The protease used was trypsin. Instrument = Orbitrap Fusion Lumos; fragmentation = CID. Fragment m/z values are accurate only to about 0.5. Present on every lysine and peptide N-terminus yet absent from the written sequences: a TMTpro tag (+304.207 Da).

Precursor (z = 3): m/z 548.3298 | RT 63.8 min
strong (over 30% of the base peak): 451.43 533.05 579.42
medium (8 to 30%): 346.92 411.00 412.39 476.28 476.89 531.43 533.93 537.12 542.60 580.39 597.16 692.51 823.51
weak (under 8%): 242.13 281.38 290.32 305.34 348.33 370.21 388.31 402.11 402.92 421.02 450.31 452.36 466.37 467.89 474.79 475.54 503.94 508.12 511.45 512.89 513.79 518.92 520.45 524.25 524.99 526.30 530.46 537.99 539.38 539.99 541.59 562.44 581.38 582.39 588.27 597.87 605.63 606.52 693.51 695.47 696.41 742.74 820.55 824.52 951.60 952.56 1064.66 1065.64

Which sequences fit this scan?
YNLQQLQK
Reliability: very strong, 99%
Close rivals: none

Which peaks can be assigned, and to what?
533.05: b6 2+
579.42: y2
451.43: y1
476.28: b5 2+
542.60: precursor-H2O 3+
411.00: y4 2+
580.39: y2 isotope
412.39: b4 2+
597.16: b7 2+
823.51: b4
346.92: y3 2+
692.51: y3
531.43: y6 2+
452.36: y1 isotope
951.60: b5
290.32: y2 2+
824.52: b4 isotope
695.47: b3
562.44: y2-NH3
582.39: b2
693.51: y3 isotope
820.55: y4
474.79: y5 2+
696.41: b3 isotope
1064.66: b6

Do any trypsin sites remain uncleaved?
It has none.